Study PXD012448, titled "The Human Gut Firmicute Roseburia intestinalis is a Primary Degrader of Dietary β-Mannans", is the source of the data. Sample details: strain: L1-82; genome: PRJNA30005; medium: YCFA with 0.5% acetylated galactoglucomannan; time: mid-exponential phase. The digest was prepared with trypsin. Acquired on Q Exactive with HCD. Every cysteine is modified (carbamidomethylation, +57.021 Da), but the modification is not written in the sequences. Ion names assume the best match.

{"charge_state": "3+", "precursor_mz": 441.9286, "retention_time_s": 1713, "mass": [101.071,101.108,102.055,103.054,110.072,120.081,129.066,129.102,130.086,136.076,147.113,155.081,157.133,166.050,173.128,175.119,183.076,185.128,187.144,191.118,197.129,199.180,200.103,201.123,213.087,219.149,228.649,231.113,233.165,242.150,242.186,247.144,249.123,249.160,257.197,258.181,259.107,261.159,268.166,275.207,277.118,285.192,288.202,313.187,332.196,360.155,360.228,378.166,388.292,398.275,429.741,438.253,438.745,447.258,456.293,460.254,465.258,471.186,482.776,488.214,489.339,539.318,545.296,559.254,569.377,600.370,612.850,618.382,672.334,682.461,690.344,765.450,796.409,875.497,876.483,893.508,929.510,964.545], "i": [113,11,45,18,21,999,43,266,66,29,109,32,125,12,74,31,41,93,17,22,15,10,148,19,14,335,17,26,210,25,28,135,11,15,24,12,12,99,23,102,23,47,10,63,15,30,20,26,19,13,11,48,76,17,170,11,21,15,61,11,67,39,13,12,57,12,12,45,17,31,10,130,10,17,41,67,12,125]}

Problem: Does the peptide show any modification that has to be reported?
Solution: No, none to report.

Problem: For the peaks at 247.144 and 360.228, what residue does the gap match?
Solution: The gap is 113.084, which matches leucine or isoleucine (L/I), residue mass 113.084.

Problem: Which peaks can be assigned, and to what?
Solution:
  147.11 y1
  275.21 y2
  388.29 y3
  489.34 y4
  618.38 y5
  765.45 y6
  893.51 y7
  447.26 y7^2+
  964.55 y8
  482.78 y8^2+
  539.32 y9^2+
  612.85 y10^2+
  247.14 b2
  360.23 b3
  129.10 y1-H2O
  130.09 y1-NH3
  257.20 y2-H2O
  258.18 y2-NH3
  600.37 y5-H2O
  875.50 y7-H2O
  876.48 y7-NH3
  438.25 y7-H2O^2+
  438.75 y7-NH3^2+
  219.15 a2
  157.13 int LA-CO
  185.13 int LA
  200.10 int AQ
  233.17 int FL-CO
  242.19 int IK
  249.12 int FE-CO
  259.11 int FE-H2O
  261.16 int FL
  277.12 int FE
  313.19 int LAQ
  332.20 int FLA
  360.16 int FET-H2O
  378.17 int FET
  460.25 int FLAQ
  101.07 Q immonium
  101.11 K immonium
  102.06 E immonium
  120.08 F immonium

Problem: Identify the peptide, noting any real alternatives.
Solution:
#1 VFLAQFETIKK	confident, 99%

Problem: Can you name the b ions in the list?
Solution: b2 and b3.

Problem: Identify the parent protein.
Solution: Cytidylate kinase (cmk_3, C7GEB5), residues 90 to 100.